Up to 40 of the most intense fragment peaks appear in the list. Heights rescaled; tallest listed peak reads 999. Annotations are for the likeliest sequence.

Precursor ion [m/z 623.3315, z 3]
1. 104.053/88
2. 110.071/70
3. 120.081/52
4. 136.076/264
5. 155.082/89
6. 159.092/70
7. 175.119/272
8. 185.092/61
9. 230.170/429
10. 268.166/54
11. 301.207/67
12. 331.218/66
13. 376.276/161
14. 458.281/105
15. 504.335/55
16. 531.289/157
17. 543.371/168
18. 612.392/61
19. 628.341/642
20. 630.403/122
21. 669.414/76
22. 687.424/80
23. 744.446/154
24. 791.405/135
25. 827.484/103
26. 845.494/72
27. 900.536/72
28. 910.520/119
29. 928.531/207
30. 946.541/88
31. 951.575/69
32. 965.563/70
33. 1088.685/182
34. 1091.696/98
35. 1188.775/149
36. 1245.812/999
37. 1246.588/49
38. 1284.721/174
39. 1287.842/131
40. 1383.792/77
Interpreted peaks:
175.119 y1
531.289 y5
628.341 y6
791.405 y7
331.218 b1
543.371 b3
630.403 b4
687.424 b5
744.446 b6
845.494 b7
946.541 b8
612.392 b4-H2O
669.414 b5-H2O
827.484 b7-H2O
928.531 b8-H2O
155.082 int PG
268.166 int PGI
104.053 M immonium
136.076 Y immonium
230.170 tag ion
Peptide matches:
  [+229.1629]-TVLSGGTTMYPGIADR - high, 99%
PTMs: a TMT 6/10/11-plex tag on the N-terminus
Chemical formula: C78[13C]4H135N20[15N]O26S
Precursor error: +0.8 ppm
Share of listed intensity explained: 54%
Bond coverage: 11 of 15
Observed mass: 1866.973 Da
Peptide ends: one end was not made by the enzyme

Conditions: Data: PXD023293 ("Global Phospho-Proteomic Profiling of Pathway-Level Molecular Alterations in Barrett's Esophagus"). The sample comes from Homo sapiens. Enzyme: trypsin. The instrument used was Q Exactive HF-X. Fragment m/z values are singly charged equivalents where a charge could be assigned, and as recorded otherwise.